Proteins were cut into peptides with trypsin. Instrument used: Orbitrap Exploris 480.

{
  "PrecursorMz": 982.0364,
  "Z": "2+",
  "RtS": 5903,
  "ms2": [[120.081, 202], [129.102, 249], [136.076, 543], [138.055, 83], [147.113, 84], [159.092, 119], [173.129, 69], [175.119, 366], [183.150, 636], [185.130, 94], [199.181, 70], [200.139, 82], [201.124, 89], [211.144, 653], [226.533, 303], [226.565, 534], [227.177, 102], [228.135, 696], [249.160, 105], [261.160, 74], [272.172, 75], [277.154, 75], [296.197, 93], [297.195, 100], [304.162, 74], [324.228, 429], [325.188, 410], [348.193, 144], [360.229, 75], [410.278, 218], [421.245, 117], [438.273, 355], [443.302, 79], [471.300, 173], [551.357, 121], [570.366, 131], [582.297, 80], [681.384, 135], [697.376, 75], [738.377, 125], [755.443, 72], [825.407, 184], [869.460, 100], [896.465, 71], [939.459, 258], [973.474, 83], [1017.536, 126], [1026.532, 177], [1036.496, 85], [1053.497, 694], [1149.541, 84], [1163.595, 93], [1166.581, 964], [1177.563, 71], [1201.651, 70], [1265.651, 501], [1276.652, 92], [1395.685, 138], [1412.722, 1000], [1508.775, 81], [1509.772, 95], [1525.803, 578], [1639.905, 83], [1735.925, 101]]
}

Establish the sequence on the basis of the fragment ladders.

Since the precursor at m/z 982.0364 has charge 2+, its neutral mass is 1962.058 Da.

y ladder as read from the C-terminus, with water plus a proton (19.018) as the base:
y1 175.119: +156.101 = R
y2 304.162: +129.043 = E
y(n) 738.377: +434.215 = unidentified residues
y(n) 825.407: +87.030 = S
y(n) 939.459: +114.052 = N
y(n) 1053.497: +114.038 = N
y(n) 1166.581: +113.084 = L/I
y(n) 1265.651: +99.070 = V
y(n) 1412.722: +147.071 = F
y(n) 1525.803: +113.081 = L/I
y(n) 1735.925: +210.122 = perhaps L/I + P (order unknown)
Step from the final y ion to the whole peptide (MH+): 227.14 = perhaps A + R, or L/I + N, or Q + V (order unknown)

In the b series, reading runs from the N-terminus and begins at a proton (1.007):
b2 228.135: +227.128 = perhaps A + R, or L/I + N, or Q + V (order unknown)
b3 325.188: +97.053 = P
b4 438.273: +113.085 = L/I
b5 551.357: +113.084 = L/I

So far the sequence reads (227.128 Da)PLLFVLNNS(434.215 Da)ER, with masses in place of the unread parts. L = Leu or Ile.

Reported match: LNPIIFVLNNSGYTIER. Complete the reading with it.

227.128: LN, 227.127 by calculation
434.215: GYTI, 434.217 by calculation
Its calculated mass is 1962.057 Da, and the precursor gives 1962.058.

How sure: 99%
Assigned peaks: imm(F) 120.08, imm(Y) 136.08, y1 175.12, internal PI-CO 183.15, internal II-CO 199.18, a2 200.14, internal PI 211.14, internal II 227.18, b2 228.14, internal IF 261.16, a3 297.20, y2 304.16, internal PII 324.23, b3 325.19, internal IFV 360.23, a4 410.28, b4-NH3 421.25, b4 438.27, internal PIIF 471.30, b5 551.36, internal PIIFV 570.37, y6 738.38, y7 825.41, y8 939.46, y9 1053.50, y10 1166.58, y11 1265.65, y12-NH3 1395.69, y12 1412.72, y13-NH3 1508.78, y13-NH3 M+1 1509.77, y13 1525.80, y15 1735.93